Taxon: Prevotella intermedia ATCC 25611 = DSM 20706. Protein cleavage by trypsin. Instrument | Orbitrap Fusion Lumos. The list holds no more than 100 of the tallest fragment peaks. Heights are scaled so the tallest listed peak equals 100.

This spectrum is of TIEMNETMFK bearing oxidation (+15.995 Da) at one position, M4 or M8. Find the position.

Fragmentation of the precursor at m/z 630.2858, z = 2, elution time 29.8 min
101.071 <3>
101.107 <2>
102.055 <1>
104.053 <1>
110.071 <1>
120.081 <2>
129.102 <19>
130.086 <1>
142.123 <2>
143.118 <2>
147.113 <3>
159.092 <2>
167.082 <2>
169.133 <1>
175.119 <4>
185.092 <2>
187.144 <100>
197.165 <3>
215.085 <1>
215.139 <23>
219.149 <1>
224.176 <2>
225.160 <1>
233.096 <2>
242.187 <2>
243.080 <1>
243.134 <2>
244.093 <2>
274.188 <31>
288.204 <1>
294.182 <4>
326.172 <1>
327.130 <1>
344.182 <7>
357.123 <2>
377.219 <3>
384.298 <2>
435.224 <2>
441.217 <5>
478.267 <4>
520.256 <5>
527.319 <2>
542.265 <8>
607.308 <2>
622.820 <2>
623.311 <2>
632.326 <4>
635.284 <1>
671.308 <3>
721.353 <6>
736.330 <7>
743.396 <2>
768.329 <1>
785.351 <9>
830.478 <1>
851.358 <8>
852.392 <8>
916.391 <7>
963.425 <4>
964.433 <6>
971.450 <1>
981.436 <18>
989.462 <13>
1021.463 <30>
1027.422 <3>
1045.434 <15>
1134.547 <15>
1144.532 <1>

It sits on M8: TIEMNETM(+15.99)FK. Checked against y3 at 441.217, y4 at 542.265 and y6 at 785.351: M8 fits, no fit for M4.

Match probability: 99%
Assigned peaks:
* 101.107 = K immonium
* 102.055 = E immonium
* 104.053 = M immonium
* 120.081 = F immonium
* 129.102 = y1-H2O
* 130.086 = y1-NH3
* 147.113 = y1
* 187.144 = a2
* 215.139 = b2
* 243.134 = IE internal
* 244.093 = NE internal
* 294.182 = y2
* 326.172 = b3-H2O
* 344.182 = b3
* 377.219 = y3-CH4SO
* 441.217 = y3
* 478.267 = y4-CH4SO
* 542.265 = y4
* 607.308 = y5-CH4SO
* 671.308 = y5
* 721.353 = y6-CH4SO
* 768.329 = y6-NH3
* 785.351 = y6
* 852.392 = y7-CH4SO
* 916.391 = y7
* 981.436 = y8-CH4SO
* 1027.422 = y8-H2O
* 1045.434 = y8